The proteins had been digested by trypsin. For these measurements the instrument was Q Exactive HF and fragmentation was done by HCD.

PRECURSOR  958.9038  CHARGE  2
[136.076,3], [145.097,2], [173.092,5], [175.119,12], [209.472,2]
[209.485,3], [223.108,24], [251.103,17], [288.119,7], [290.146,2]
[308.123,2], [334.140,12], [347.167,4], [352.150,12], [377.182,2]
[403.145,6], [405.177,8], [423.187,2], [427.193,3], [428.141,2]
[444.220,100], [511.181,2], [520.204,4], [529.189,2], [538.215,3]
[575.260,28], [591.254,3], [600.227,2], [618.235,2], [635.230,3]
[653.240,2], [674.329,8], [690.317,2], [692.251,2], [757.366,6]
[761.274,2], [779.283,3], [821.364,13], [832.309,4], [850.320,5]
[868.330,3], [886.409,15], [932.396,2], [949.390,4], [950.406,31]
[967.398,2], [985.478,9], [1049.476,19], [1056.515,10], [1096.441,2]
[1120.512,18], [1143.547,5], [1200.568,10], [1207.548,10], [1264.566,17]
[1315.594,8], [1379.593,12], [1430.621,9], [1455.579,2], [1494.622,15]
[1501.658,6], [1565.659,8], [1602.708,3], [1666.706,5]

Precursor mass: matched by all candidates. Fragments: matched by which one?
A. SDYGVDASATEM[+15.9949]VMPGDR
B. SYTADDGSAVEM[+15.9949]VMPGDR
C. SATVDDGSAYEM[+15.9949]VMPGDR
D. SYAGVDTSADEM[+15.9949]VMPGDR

B
How many b and y ions does each candidate match? 10 for A, 24 for B, 10 for C and 12 for D.

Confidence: 95%
Peak identities: 136.076: Y immonium | 145.097: internal TA-CO | 173.092: internal TA | 175.119: y1 | 223.108: a2 | 251.103: b2 | 288.119: internal TAD | 290.146: y2 | 334.140: b3-H2O | 347.167: y3 | 352.150: b3 | 403.145: internal TADD | 405.177: b4-H2O | 423.187: b4 | 427.193: y4-NH3 | 444.220: y4 | 520.204: b5-H2O | 538.215: b5 | 575.260: y5 | 635.230: b6-H2O | 653.240: b6 | 674.329: y6 | 692.251: b7-H2O | 757.366: y7-CH4SO | 779.283: b8-H2O | 821.364: y7 | 850.320: b9-H2O | 868.330: b9 | 886.409: y8-CH4SO | 932.396: y8-H2O | 949.390: b10-H2O | 950.406: y8 | 967.398: b10 | 985.478: y9-CH4SO | 1049.476: y9 | 1056.515: y10-CH4SO | 1096.441: b11 | 1120.512: y10 | 1143.547: y11-CH4SO | 1200.568: y12-CH4SO | 1207.548: y11 | 1264.566: y12 | 1315.594: y13-CH4SO | 1379.593: y13 | 1430.621: y14-CH4SO | 1455.579: b14-H2O | 1494.622: y14 | 1501.658: y15-CH4SO | 1565.659: y15 | 1602.708: y16-CH4SO | 1666.706: y16